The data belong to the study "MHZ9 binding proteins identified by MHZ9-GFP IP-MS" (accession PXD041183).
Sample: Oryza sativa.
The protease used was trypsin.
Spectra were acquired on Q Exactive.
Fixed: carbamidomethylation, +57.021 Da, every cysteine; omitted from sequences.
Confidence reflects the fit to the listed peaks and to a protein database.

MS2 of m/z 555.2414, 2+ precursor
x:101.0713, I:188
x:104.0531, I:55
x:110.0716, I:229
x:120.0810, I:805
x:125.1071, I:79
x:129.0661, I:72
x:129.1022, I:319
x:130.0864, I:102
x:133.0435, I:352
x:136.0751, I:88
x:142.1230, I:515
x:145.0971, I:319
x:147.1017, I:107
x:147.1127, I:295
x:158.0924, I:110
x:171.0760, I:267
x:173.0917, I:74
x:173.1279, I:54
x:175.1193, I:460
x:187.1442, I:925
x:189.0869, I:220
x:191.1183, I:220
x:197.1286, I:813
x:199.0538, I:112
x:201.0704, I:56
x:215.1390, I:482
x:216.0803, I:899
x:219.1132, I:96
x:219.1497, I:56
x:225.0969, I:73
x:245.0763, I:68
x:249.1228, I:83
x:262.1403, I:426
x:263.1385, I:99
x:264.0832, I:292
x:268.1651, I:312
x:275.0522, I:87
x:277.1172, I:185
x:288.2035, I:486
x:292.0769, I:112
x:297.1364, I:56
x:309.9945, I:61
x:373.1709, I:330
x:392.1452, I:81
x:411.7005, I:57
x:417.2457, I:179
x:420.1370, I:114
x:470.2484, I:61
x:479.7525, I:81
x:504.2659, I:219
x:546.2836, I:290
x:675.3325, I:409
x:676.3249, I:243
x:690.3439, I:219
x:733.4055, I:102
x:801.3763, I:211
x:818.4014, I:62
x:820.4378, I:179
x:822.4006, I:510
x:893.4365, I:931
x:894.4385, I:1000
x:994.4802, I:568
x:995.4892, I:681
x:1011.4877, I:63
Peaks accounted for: 262.1403 -> y2 | 133.0435 -> a1 | 373.1709 -> y3-H2O | 129.1022 -> y1-H2O | 147.1127 -> y1 | 264.0832 -> a2 | 504.2659 -> y4 | 690.3439 -> y5 | 801.3763 -> y6-NH3 | 101.0713 -> Q immonium | 420.1370 -> b3 | 292.0769 -> b2 | 130.0864 -> y1-NH3 | 392.1452 -> a3 | 818.4014 -> y6 | 104.0531 -> M immonium
Peptide candidates:
1. CMQWLEDK (98%)
Molecular formula: C47H72N12O15S2
Mass error: +0.1 ppm
Backbone bonds with an ion: 5 of 7
Protein: Os09g0249700 protein (Os09g0249700, A3BWG1)
Residues: 441-448
Specificity: one end was not made by the enzyme